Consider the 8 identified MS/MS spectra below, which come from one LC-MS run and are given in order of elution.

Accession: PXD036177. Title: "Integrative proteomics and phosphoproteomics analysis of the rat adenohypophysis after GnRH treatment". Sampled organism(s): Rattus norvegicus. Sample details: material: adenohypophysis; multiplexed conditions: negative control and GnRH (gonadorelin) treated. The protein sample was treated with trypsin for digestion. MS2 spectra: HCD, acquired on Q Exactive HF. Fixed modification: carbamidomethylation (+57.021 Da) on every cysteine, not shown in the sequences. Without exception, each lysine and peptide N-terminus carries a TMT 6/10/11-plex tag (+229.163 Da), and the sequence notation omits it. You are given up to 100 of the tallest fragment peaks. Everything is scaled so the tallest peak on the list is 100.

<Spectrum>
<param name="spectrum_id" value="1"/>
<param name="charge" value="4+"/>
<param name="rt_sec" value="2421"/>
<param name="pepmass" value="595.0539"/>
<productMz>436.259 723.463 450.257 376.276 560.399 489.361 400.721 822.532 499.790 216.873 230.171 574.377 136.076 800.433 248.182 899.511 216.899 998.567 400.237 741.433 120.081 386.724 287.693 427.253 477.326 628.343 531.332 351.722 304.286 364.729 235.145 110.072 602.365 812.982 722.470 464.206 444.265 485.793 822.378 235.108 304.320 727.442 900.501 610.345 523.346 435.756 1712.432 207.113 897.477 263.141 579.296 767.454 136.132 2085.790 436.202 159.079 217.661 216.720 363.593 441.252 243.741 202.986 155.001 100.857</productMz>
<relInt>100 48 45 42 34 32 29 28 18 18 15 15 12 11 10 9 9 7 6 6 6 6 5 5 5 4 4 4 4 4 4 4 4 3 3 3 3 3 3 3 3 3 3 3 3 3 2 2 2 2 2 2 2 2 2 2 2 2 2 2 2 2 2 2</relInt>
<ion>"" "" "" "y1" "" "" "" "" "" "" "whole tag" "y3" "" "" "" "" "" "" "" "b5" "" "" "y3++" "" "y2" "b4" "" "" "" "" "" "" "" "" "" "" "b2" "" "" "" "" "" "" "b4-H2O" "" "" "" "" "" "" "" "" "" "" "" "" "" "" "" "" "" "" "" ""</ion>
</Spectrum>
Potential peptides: {"VDPSLM(ox)EDSDDGPSLPTK": "highly likely, 90%"}
PTMs: oxidation on M6
Intensity explained: 15%
Backbone bonds with an ion: 6 of 17
Protein's organism: Rattus norvegicus
Observed mass: 2376.186 Da

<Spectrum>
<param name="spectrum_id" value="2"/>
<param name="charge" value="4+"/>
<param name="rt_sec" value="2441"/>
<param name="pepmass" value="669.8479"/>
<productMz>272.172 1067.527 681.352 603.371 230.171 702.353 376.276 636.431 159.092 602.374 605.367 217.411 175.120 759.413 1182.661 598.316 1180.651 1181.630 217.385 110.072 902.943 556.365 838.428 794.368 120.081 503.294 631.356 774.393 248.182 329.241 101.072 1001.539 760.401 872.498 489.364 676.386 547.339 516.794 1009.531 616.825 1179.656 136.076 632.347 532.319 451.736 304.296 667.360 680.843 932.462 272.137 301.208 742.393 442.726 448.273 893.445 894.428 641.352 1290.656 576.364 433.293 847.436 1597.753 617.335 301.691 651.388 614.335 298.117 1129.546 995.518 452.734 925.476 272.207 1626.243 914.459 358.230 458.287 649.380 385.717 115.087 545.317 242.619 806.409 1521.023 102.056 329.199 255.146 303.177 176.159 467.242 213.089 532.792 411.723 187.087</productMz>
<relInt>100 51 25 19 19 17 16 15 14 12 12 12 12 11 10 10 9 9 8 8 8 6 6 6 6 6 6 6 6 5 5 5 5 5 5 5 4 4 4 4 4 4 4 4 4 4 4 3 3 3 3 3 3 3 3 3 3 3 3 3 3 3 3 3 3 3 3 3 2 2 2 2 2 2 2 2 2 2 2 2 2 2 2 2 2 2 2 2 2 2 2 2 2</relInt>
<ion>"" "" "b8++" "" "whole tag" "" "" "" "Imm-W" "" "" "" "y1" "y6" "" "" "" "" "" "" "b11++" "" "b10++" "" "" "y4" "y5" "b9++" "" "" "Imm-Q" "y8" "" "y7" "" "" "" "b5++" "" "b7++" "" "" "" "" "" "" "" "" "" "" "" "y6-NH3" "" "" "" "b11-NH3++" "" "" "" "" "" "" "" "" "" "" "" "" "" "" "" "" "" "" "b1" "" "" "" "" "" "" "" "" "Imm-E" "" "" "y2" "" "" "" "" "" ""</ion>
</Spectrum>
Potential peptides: {"QSKDDEAEWQELQQSIQR": "almost certain, 99%"}
PTMs: only the fixed ones
Intensity explained: 23%
Backbone bonds with an ion: 12 of 17
Protein's organism: Rattus norvegicus
Observed mass: 2675.362 Da

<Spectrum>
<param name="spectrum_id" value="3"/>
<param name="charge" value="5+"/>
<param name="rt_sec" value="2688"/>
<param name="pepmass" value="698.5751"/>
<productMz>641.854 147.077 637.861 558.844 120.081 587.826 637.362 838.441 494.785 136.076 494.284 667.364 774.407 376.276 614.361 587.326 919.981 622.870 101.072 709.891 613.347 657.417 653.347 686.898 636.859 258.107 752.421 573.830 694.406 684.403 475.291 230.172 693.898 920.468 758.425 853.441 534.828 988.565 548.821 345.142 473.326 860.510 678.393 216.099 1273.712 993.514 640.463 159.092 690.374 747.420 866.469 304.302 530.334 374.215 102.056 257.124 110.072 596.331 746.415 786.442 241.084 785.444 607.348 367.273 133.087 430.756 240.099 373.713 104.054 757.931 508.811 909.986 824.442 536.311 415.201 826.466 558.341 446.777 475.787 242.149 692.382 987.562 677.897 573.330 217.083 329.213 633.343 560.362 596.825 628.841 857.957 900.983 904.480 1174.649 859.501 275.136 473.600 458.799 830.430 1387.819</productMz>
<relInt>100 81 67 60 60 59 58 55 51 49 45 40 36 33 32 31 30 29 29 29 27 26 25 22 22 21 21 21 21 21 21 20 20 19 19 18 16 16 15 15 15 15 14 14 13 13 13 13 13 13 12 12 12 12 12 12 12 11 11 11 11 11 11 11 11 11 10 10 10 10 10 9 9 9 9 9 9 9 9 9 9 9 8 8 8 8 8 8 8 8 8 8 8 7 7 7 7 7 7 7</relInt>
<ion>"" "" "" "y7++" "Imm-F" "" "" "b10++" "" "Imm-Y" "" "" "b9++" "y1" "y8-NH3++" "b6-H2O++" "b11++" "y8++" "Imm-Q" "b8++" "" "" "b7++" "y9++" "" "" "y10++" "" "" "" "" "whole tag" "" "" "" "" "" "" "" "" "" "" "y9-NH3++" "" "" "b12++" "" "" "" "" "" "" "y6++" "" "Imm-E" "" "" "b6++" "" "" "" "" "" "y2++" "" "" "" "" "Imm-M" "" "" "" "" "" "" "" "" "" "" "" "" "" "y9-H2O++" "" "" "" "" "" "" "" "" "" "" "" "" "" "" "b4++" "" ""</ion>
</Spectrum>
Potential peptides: {"TKIDCDNLEQYFMQQGGGPDKK": "almost certain, 99%"}
PTMs: only the fixed ones
Intensity explained: 33%
Backbone bonds with an ion: 14 of 21
Protein's organism: Rattus norvegicus
Observed mass: 3487.839 Da

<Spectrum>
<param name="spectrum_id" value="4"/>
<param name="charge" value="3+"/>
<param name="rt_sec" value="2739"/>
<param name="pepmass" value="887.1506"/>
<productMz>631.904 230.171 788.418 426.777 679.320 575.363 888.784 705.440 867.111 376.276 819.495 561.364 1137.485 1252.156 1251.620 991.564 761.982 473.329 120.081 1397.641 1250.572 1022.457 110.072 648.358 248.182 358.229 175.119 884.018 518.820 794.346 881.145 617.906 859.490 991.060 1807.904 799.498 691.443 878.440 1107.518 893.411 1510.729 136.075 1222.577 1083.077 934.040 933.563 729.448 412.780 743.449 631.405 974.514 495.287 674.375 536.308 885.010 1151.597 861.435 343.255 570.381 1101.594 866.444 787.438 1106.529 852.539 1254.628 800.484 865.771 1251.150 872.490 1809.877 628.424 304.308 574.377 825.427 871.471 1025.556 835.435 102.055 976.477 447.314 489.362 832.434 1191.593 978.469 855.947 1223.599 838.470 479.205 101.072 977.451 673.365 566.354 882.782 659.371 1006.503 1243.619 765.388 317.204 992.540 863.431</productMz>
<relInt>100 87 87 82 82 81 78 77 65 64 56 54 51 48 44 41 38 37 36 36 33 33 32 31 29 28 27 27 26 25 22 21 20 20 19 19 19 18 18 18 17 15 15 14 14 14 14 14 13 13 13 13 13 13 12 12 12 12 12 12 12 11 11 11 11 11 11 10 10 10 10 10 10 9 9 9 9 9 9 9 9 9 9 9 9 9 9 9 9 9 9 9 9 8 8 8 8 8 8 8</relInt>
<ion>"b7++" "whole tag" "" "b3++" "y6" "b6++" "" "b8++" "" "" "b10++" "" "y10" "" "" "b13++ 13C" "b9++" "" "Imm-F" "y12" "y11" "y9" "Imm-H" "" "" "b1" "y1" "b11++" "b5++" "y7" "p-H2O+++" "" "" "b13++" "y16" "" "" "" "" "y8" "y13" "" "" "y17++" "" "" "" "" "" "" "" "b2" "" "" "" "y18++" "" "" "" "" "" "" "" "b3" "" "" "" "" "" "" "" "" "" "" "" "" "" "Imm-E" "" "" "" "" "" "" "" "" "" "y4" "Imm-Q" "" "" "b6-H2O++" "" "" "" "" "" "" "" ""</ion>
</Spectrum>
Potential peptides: {"QHKPSIIFIDEVDSLCGSR": "almost certain, 99%"}
PTMs: only the fixed ones
Intensity explained: 50%
Backbone bonds with an ion: 14 of 18
Protein's organism: Rattus norvegicus
Observed mass: 2658.430 Da

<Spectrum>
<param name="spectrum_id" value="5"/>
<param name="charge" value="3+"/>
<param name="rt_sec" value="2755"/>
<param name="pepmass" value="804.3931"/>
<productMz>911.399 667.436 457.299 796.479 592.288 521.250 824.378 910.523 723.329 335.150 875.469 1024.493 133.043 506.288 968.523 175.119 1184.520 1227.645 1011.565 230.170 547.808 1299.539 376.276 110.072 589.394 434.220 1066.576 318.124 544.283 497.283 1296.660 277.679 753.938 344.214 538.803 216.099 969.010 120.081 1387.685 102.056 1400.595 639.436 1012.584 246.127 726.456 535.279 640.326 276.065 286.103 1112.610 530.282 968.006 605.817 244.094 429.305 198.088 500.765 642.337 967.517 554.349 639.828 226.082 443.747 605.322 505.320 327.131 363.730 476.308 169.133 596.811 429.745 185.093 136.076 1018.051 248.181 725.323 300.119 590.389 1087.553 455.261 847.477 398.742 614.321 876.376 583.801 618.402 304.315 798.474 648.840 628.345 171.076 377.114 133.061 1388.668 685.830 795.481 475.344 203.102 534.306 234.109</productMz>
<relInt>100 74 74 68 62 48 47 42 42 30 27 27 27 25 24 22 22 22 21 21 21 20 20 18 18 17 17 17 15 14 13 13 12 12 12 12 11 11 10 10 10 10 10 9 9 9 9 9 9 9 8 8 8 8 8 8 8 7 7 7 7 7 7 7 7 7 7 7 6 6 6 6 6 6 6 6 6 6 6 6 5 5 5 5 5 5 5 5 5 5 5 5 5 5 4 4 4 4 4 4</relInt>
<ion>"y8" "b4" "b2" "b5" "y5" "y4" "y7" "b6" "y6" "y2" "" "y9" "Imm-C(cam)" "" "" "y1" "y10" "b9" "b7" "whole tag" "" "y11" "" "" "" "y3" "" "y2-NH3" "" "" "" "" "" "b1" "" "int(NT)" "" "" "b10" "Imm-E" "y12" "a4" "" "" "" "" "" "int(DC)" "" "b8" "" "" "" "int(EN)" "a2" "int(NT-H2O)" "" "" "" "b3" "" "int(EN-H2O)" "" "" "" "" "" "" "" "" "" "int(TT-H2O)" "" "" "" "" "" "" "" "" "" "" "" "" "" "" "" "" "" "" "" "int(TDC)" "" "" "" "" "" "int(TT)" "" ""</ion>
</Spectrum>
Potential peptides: {"NLPIENTTDCLSTMASVCR": "almost certain, 99%"}
PTMs: only the fixed ones
Intensity explained: 62%
Backbone bonds with an ion: 18 of 18
Protein's organism: Rattus norvegicus
Observed mass: 2410.157 Da

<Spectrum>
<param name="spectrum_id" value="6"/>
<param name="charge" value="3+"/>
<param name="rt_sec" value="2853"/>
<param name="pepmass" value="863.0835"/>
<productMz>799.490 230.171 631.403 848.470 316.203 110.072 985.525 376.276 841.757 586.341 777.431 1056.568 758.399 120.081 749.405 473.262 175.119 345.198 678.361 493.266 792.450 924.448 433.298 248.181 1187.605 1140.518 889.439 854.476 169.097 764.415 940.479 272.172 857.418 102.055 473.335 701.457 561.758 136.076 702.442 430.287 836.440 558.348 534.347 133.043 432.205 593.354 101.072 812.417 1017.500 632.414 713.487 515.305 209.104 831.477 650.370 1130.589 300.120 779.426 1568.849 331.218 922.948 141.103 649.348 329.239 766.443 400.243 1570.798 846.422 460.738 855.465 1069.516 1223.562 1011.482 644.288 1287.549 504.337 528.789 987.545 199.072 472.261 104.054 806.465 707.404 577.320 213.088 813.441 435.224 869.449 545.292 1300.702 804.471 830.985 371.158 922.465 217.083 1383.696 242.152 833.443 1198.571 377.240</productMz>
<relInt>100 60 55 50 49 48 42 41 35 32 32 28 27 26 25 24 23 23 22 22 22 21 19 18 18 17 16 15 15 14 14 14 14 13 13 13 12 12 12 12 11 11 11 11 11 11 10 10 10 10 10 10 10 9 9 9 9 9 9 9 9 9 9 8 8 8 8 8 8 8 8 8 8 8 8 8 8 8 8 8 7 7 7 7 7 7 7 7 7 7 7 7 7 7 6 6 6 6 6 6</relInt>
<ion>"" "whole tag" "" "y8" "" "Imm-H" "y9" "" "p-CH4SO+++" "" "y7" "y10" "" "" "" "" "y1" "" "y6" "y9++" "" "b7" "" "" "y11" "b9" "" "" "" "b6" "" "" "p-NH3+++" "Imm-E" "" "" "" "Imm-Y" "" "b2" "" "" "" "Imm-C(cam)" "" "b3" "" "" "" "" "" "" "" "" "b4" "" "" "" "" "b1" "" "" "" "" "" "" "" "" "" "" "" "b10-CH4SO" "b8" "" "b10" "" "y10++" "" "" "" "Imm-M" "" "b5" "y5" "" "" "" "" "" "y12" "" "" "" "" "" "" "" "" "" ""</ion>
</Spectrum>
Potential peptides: {"TVYGGGCSEM(ox)LMAHAVTMLASR": "almost certain, 99%"}
PTMs: oxidation on M10
Intensity explained: 37%
Backbone bonds with an ion: 18 of 21
Protein's organism: Rattus norvegicus
Observed mass: 2586.229 Da

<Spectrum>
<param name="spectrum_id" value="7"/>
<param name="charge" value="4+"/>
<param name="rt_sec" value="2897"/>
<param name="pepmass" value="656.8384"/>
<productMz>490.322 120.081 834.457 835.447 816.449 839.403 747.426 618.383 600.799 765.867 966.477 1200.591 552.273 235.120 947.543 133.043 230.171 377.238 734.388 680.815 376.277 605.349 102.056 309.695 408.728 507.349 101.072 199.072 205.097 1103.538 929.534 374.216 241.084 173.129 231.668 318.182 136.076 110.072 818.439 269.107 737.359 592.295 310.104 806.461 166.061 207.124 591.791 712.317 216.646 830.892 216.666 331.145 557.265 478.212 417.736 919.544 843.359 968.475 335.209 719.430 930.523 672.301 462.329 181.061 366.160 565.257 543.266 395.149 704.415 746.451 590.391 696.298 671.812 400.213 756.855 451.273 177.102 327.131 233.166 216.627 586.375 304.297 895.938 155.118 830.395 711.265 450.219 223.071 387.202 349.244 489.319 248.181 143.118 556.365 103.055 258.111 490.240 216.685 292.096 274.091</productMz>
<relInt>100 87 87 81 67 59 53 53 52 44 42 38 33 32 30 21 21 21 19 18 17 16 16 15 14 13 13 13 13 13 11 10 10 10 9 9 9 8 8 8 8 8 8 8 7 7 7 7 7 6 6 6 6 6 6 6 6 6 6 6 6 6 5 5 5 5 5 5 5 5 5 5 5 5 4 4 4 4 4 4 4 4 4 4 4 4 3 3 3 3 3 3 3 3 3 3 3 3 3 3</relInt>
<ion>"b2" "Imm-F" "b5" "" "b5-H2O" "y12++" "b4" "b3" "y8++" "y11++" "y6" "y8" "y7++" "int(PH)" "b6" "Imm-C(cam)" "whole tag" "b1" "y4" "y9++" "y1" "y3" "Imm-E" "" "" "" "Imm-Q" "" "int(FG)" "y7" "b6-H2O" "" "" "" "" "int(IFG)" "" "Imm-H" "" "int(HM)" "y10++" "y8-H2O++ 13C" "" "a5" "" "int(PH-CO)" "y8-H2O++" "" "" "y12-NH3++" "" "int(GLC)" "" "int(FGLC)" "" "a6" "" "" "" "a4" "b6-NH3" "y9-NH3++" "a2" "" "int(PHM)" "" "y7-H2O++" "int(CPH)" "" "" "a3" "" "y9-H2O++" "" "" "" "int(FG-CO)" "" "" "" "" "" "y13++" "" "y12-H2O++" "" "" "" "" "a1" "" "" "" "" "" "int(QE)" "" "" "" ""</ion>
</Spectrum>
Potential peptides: {"FIQESIFGLCPHMTEDNK": "almost certain, 99%"}
PTMs: only the fixed ones
Intensity explained: 76%
Backbone bonds with an ion: 15 of 17
Protein's organism: Rattus norvegicus
Observed mass: 2623.324 Da

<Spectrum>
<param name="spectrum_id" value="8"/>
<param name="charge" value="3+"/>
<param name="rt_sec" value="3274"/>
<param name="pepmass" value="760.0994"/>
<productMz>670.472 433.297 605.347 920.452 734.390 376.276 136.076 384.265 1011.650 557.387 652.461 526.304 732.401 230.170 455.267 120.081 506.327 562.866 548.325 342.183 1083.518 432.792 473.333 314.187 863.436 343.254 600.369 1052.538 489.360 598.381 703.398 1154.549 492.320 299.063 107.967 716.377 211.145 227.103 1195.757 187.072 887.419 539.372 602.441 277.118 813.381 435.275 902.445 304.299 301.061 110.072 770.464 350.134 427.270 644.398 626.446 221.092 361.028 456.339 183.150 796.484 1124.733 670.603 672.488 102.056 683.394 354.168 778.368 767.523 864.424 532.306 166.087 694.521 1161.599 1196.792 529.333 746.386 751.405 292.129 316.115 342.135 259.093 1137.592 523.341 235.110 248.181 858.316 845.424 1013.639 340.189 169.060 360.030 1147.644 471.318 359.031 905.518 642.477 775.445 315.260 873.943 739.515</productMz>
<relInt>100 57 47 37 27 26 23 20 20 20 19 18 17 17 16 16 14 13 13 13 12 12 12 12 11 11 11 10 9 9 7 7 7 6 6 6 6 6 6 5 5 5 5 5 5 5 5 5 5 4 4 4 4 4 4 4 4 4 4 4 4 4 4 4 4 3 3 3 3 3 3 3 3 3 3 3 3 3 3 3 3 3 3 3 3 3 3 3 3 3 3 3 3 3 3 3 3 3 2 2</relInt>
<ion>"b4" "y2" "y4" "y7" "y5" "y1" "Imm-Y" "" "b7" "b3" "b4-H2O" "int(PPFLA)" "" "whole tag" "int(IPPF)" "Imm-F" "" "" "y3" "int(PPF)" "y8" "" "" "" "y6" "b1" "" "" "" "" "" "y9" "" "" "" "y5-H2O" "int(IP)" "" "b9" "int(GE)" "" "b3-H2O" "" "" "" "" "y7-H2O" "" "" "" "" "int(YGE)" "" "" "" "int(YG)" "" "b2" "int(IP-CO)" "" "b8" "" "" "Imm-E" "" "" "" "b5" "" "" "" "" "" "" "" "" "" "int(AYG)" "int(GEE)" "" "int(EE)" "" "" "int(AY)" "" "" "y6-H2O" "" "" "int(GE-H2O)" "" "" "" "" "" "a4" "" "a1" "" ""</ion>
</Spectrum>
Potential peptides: {"IITIPPFLAYGEEGDGK": "almost certain, 99%"}
PTMs: only the fixed ones
Intensity explained: 65%
Backbone bonds with an ion: 15 of 16
Protein's organism: Rattus norvegicus
Observed mass: 2277.276 Da